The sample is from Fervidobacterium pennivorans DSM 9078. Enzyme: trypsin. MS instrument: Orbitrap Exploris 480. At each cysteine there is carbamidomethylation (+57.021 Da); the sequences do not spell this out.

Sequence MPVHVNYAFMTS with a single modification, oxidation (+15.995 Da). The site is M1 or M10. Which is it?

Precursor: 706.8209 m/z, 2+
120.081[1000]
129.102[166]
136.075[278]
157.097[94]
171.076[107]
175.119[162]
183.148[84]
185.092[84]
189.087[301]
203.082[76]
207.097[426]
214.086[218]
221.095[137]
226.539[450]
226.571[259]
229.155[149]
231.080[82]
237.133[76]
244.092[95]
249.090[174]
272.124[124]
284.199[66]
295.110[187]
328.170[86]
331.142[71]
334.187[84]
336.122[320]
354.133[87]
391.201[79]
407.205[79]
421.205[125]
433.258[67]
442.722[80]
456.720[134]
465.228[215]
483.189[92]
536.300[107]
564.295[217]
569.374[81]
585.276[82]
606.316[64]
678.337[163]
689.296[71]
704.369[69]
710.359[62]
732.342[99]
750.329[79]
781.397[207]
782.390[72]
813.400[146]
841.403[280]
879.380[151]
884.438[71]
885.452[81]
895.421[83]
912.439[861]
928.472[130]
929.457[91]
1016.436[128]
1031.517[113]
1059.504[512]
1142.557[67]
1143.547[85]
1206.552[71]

MPVHVNYAFM(+15.99)TS, modified at M10. Ion(s) b7 at 841.403, b8 at 912.439 and b9 at 1059.504: match for M10, no match for M1.

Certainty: 99%
What each peak is: 120.08 F immonium, 136.08 Y immonium, 189.09 y2-H2O, 207.10 y2, 221.10 internal M(+15.99)T-CO, 231.08 internal M(+15.99)T-H2O, 237.13 internal VH, 249.09 internal M(+15.99)T, 295.11 internal FM(+15.99), 328.17 b3, 334.19 internal PVH, 336.12 y3-H2O, 354.13 y3, 421.21 b7^2+, 433.26 internal PVHV, 456.72 b8^2+, 465.23 b4, 483.19 y4-H2O, 536.30 a5, 564.30 b5, 678.34 b6, 710.36 internal PVHVNY, 841.40 b7, 884.44 a8, 895.42 b8-NH3, 912.44 b8, 1031.52 a9, 1059.50 b9, 1206.55 b10